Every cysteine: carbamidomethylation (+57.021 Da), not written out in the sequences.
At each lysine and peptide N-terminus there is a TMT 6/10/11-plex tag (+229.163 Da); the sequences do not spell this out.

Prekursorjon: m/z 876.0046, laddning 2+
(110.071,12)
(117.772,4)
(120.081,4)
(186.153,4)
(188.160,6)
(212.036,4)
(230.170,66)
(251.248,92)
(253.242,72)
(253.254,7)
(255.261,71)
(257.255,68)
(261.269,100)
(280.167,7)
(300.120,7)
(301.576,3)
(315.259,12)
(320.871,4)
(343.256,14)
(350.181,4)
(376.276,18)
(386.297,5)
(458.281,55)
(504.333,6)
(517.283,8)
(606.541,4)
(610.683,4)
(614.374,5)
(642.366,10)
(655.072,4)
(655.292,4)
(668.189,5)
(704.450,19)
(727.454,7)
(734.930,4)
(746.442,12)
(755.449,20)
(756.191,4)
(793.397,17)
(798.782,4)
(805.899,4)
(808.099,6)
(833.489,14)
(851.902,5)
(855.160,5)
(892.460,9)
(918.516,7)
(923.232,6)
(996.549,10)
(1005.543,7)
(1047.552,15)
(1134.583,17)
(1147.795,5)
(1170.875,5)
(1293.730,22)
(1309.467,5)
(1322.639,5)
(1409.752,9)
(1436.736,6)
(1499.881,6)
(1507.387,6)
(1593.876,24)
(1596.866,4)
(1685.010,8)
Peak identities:
230.17	intact tag
300.12	DPS internal
315.26	a1
343.26	b1
376.28	y1
458.28	b2
504.33	y2
614.37	a4
642.37	b4
704.45	y4
727.45	a5
755.45	b5
833.49	y5
918.52	b6
996.55	y6
1047.55	b7
1134.58	b8
1293.73	y9
Plausible peptides:
- LDPSIYESLQK (prob. 99%)
Theoretical neutral mass: 1749.9918 Da
Precursor error: +1.6 ppm
Explained intensity: 33%
Bond coverage: 9 of 10
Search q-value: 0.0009
From protein: RuvB-like helicase (MGAL_10B093938, A0A8B6CPS6)
Protein's organism: Mytilus galloprovincialis
Measured neutral mass: 1749.995 Da
Residues whose order the peaks leave open: P3-S4
Probably mixed in: SAEFEVLPICK [z=2] - b3 517.28, y4 746.44, b5 793.40, b6 892.46, b7 1005.54

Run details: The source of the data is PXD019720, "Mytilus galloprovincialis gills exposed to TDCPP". Species sampled: Mytilus galloprovincialis. Experimental condition: run type: fraction series; material: gills; mixed conditions: control, solvent control (acetone) and TDCPP 10 µg/L at 7 and 28 days; extract: high pH reversed-phase peptide fraction; fraction: fraction 5. Protease: trypsin. Acquired on LTQ Orbitrap Elite.